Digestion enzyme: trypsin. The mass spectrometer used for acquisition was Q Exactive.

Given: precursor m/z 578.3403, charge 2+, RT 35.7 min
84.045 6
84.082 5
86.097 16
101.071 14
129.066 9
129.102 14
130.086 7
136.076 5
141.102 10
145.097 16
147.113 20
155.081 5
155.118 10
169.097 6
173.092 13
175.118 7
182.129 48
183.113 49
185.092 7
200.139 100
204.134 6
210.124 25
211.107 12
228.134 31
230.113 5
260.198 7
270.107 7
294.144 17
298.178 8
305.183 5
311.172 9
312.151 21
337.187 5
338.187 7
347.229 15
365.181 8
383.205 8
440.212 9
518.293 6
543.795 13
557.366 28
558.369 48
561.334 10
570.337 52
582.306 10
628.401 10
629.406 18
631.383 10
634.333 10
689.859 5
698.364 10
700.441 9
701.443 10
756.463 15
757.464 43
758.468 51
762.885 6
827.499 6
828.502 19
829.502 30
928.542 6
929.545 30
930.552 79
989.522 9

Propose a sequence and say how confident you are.
QVTAGAAPLSLK
Match confidence: 0.99

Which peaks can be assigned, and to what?
200.139 = a_2 | 228.134 = b_2 | 557.366 = y_5 | 210.124 = b_2-H2O | 312.151 = b_3-NH3 | 147.113 = y_1 | 86.097 = imm. L/I | 756.463 = y_8 | 347.229 = y_3 | 101.071 = a_1 | 129.102 = y_1-H2O | 211.107 = b_2-NH3 | 628.401 = y_6 | 440.212 = b_5-NH3 | 311.172 = b_3-H2O | 298.178 = int PLS | 130.086 = y_1-NH3 | 260.198 = y_2 | 84.045 = imm. Q-NH3 | 827.499 = y_9 | 928.542 = y_10 | 84.082 = imm. K-NH3 | 230.113 = int TAG